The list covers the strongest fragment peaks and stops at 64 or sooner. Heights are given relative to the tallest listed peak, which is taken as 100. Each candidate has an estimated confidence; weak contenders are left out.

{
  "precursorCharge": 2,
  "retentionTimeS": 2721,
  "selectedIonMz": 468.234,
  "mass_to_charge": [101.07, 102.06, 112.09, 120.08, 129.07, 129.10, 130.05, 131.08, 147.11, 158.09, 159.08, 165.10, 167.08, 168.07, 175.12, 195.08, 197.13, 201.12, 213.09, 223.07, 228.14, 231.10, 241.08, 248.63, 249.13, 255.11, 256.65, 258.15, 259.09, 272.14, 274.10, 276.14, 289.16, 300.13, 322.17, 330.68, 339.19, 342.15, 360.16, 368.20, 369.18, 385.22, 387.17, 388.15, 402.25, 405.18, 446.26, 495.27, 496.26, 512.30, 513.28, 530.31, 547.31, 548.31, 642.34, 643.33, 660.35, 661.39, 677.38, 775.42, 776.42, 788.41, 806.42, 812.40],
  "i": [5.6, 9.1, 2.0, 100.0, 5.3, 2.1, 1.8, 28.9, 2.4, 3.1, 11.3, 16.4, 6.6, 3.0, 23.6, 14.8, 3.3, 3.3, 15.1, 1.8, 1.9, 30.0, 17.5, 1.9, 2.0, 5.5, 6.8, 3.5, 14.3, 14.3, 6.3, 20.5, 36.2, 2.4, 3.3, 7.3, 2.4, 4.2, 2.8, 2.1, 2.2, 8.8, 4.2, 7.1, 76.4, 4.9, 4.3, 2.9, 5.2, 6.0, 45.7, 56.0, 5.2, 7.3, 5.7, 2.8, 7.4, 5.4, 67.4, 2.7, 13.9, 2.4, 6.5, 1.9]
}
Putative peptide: EEFQLNR
Confidence: very high, 99%
Close rivals: n/a
Formula: C40H62N12O14; Theoretical neutral mass: 934.4508 Da; Matched intensity: 72%; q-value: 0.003; Precursor neutral mass: 934.453 Da; Residues the ladder does not order: none
Ions assigned: {"immonium Q": 101.07, "a1": 102.06, "immonium R-NH3": 112.09, "immonium F": 120.08, "y1-NH3": 158.09, "y1": 175.12, "internal LN": 228.14, "a2": 231.10, "b2-H2O": 241.08, "b2": 259.09, "y2-NH3": 272.14, "internal FQ": 276.14, "y2": 289.16, "y5-NH3++": 330.68, "y5++": 339.19, "y3-NH3": 385.22, "b3-H2O": 388.15, "y3": 402.25, "internal EFQ": 405.18, "y4-H2O": 512.30, "y4-NH3": 513.28, "y4": 530.31, "y5-NH3": 660.35, "y5": 677.38, "y6-H2O": 788.41, "y6": 806.42}

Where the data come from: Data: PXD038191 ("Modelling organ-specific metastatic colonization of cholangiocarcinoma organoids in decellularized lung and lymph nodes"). This sample is of Homo sapiens origin. Sample conditions: material: decellularized lung tissue. The digesting enzyme was trypsin. The spectra come from Orbitrap Fusion Lumos, and fragmentation was by HCD.